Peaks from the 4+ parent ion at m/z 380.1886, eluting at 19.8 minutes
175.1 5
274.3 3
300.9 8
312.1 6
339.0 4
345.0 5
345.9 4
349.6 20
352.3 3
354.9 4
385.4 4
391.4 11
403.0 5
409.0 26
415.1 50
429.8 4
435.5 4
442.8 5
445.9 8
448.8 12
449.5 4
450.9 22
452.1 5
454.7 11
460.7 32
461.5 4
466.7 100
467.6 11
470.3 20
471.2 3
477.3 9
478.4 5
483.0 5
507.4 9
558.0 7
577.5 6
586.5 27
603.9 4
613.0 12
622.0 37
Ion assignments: 175.1: y1 +R, 312.1: y2 +H, 450.9: y7^2, 507.4: y8^2 +L, 558.0: y9^2 +T, 586.5: y10^2 +G, 391.4: y10^3, 622.0: y11^2 +A, 415.1: y11^3, 603.9: b11^2, 613.0: y11-18^2, 448.8: y12^3 or b12^3
Leading candidate: C[+71.0371]TAGTLHNLSHHR
Reliability: 70%
Neutral mass: 1516.725 Da

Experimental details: Organisms in this study: Mus musculus and Rattus norvegicus. Recorded for this sample: method: Orbitrap Elite, nanoLC-MS/MS, CID top-10, positive; genotype: Noelin-1/2/3 triple knockout; treatment: affinity purification with anti-GluA1-4 antibody mix. The peptides come from proteins digested with trypsin. Spectra were acquired by CID fragmentation. Expect fragment mass errors of up to 0.5 m/z.